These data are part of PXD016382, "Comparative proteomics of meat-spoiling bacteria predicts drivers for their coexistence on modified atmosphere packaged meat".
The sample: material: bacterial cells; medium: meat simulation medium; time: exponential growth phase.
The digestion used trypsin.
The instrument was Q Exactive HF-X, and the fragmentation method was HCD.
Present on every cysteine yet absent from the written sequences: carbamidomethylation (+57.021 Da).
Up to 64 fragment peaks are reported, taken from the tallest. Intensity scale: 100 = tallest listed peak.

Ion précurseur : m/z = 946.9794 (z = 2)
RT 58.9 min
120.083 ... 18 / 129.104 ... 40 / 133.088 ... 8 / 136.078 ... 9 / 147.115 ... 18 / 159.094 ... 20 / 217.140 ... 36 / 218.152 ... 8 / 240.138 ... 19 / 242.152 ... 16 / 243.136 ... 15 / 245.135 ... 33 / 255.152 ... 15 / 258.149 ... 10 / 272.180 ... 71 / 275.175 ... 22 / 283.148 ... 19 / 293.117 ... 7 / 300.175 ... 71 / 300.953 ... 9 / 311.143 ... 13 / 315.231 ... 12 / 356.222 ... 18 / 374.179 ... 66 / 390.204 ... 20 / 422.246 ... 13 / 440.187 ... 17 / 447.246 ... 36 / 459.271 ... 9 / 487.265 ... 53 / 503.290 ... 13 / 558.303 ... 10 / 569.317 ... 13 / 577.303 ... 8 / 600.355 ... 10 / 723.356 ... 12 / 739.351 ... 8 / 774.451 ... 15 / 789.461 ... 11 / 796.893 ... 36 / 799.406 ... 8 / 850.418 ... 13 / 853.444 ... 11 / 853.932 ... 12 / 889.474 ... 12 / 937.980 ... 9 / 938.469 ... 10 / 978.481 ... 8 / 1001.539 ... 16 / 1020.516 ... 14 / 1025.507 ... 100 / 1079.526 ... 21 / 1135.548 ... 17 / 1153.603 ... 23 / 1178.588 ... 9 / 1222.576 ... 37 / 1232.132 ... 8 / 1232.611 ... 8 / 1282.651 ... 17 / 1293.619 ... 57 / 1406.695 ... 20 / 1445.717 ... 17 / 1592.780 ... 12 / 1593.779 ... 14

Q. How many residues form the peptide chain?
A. It contains 17 residues.

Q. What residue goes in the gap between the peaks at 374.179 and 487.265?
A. The residue matching the gap of 113.086 is leucine or isoleucine (L/I), residue mass 113.084.

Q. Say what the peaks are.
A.
mz,ion
147.115,y1
390.204,y3
503.290,y4
774.451,y7
889.474,y8
1020.516,y9
1135.548,y10
1222.576,y11
1293.619,y12
1406.695,y13
245.135,b2
374.179,b3
487.265,b4
600.355,b5
129.104,y1-18
258.149,y2-18
217.140,a2
459.271,a4
937.980,precursor-18^2
938.469,precursor-17^2
356.222,int. IEL

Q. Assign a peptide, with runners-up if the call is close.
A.
1. MIELIASDMDGTLLNEK (0.90)

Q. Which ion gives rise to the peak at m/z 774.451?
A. The peak at m/z 774.451 belongs to y7, i.e. the last 7 residues (GTLLNEK), charge 1+.

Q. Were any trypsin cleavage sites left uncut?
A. None present.

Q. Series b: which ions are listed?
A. b2, b3, b4 and b5.